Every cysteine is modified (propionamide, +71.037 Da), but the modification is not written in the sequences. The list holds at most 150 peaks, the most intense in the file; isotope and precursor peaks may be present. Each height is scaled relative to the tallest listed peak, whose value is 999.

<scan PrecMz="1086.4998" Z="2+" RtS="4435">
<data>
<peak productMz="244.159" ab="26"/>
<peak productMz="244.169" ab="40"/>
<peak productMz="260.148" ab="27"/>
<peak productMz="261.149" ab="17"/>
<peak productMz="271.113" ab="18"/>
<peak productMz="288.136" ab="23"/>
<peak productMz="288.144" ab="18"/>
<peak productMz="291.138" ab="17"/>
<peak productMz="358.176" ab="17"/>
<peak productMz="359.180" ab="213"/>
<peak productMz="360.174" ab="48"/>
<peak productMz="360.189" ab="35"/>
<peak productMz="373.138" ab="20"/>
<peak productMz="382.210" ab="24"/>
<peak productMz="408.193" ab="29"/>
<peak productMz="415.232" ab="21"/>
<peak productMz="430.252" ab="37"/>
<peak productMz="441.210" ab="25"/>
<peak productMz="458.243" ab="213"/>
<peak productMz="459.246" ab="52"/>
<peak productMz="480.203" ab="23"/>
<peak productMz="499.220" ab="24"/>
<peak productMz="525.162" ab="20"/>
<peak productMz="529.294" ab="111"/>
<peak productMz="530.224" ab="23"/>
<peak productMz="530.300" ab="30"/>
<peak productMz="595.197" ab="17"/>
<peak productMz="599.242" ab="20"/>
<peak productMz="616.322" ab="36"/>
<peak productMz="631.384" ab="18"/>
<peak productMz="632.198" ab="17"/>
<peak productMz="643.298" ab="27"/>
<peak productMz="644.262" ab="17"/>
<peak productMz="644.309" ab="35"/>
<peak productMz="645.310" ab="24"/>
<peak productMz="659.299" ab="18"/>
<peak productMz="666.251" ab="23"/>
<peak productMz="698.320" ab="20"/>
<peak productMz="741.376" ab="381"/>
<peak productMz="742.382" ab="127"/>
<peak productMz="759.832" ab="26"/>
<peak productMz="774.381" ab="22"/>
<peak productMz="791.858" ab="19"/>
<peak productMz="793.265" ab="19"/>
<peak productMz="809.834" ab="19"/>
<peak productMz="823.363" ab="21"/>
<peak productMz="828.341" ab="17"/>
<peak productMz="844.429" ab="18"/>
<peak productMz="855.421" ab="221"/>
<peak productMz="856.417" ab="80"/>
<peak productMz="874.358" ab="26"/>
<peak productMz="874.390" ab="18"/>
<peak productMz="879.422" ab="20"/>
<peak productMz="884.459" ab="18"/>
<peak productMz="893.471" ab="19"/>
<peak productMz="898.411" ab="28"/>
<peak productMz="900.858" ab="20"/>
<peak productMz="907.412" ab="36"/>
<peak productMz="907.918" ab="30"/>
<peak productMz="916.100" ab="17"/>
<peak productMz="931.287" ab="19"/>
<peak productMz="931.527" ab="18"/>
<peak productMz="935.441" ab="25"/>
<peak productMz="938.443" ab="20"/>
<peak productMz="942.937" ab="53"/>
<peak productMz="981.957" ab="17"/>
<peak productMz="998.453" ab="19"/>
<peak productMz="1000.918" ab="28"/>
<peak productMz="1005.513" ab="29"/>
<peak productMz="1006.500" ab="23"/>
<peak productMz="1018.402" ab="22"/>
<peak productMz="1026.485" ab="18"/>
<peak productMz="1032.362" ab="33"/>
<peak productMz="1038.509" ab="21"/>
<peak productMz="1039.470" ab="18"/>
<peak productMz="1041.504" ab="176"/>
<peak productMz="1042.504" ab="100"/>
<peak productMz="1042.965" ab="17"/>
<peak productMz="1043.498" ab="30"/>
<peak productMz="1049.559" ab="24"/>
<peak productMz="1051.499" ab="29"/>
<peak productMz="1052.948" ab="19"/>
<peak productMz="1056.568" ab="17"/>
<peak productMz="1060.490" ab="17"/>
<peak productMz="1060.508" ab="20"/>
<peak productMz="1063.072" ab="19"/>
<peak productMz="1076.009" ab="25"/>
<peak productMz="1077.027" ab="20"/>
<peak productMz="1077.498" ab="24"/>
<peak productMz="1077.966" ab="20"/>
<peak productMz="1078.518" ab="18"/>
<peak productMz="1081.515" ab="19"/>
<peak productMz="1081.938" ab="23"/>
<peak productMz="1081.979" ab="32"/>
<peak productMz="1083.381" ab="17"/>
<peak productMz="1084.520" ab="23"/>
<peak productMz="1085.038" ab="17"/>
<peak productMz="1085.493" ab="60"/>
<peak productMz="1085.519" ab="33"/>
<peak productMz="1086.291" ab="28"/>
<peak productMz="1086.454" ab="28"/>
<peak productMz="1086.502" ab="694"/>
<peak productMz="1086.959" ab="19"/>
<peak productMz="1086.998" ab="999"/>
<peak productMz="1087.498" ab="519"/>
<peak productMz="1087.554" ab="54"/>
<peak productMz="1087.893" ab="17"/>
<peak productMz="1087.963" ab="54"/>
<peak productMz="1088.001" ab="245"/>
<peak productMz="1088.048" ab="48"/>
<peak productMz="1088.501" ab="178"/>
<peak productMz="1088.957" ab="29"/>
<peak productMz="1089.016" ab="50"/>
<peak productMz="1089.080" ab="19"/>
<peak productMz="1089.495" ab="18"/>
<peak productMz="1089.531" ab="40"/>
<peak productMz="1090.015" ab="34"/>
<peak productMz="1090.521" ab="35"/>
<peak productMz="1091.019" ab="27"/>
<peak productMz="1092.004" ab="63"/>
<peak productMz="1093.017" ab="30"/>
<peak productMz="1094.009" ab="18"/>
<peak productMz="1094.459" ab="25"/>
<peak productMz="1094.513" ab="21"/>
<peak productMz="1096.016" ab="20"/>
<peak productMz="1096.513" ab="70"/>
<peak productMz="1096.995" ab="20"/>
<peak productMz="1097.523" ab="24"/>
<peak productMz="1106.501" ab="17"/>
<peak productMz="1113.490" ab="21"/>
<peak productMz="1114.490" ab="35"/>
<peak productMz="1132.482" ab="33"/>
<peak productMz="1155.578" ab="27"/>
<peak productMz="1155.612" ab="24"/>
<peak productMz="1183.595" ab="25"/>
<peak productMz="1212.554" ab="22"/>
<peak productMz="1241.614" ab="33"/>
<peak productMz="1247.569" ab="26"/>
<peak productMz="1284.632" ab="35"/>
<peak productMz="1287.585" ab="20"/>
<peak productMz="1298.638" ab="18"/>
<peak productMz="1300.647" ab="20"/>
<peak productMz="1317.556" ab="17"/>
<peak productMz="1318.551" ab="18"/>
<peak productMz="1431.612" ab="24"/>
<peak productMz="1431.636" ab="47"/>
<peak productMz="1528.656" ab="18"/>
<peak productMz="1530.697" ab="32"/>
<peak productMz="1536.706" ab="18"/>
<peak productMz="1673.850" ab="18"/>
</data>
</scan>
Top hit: CIAVGES[Formyl]DGSIWNPDGIDPK
Conf.: 85%
Close rivals: n/a
PTMs: formylation on S7 | Molecular formula: C93H142N24O34S | Calculated monoisotopic mass: 2170.9841 Da | Error: +0.4 ppm | Explained intensity: 58% | Backbone bonds with an ion: 13 of 19 | Measured neutral mass: 2170.985 Da | Order taken from the database: C1-I2, G5-E6, S7-D8, G16-D18, P19-K20
Assignments: [(244.169, "y2"), (529.294, "y5"), (741.376, "y7"), (855.421, "y8"), (1041.504, "y9"), (1241.614, "y11"), (1298.638, "y12"), (907.412, "y17 2+"), (942.937, "y18 2+"), (288.136, "b2"), (359.180, "b3"), (458.243, "b4"), (644.309, "b6"), (874.358, "b8"), (1018.402, "b10"), (1317.556, "b12"), (1431.612, "b13"), (1528.656, "b14"), (698.320, "y13-H2O 2+"), (898.411, "y17-H2O 2+"), (1113.490, "b11-H2O"), (1077.498, "parent-H2O 2+"), (1077.966, "parent-NH3 2+"), (1086.502, "parent 2+"), (459.246, "b4 isotope"), (530.300, "y5 isotope"), (645.310, "b6 isotope"), (742.382, "y7 isotope"), (856.417, "y8 isotope"), (907.918, "y17 2+ isotope"), (1042.504, "y9 isotope"), (1043.498, "y9 2nd isotope"), (1086.998, "parent 2+ isotope"), (1087.498, "parent 2+ 2nd isotope"), (1318.551, "b12 isotope")]

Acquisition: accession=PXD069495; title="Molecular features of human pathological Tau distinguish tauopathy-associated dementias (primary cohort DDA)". This one is from Homo sapiens. The sample: material: cerebral cortex; clinical group: chronic traumatic encephalopathy; extract: sarkosyl-insoluble fraction. Digestion was done with trypsin. The measurements were made on timsTOF Pro.